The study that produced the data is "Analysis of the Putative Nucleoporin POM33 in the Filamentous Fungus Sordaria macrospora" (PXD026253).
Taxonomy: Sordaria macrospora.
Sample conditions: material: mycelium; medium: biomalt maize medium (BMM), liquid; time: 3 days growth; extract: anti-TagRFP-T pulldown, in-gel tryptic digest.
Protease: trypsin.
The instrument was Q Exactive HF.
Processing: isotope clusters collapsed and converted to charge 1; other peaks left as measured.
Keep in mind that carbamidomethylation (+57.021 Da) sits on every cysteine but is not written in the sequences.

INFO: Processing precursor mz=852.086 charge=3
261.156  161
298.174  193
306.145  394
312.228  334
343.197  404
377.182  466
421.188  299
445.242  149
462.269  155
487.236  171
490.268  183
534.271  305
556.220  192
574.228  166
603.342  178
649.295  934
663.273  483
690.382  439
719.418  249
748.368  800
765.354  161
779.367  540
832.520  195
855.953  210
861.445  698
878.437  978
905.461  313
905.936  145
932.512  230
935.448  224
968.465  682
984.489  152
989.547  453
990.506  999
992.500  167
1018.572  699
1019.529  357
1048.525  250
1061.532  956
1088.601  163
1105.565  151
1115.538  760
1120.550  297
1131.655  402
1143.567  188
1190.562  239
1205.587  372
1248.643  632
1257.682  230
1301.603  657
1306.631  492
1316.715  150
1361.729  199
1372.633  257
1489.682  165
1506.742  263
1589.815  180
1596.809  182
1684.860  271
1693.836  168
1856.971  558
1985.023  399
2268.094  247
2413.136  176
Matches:
  AAYALGGLGSGFANNEAELVDLCNK (0.90)
Modified residues: only the fixed ones
Calculated monoisotopic mass: 2553.2170 Da
Explained intensity: 30%
Bonds covered: 13 of 24
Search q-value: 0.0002
Protein match: Pyrimidine-specific carbamoyl phosphate synthase-aspartate carbamoyl transferase (SMACR_00930, A0A8S8ZWV7)
Position in protein: 601-625
What each peak is: y8 at 990.51; y9 at 1061.53; y5 at 649.30; y6 at 748.37; b10 at 861.45; b4 at 377.18; b3 at 306.15; y4 at 534.27; y3 at 421.19; y10 at 1190.56; b5 at 490.27; y8-NH3 2+ at 487.24; y13 at 1489.68; y2 at 261.16; a5 at 462.27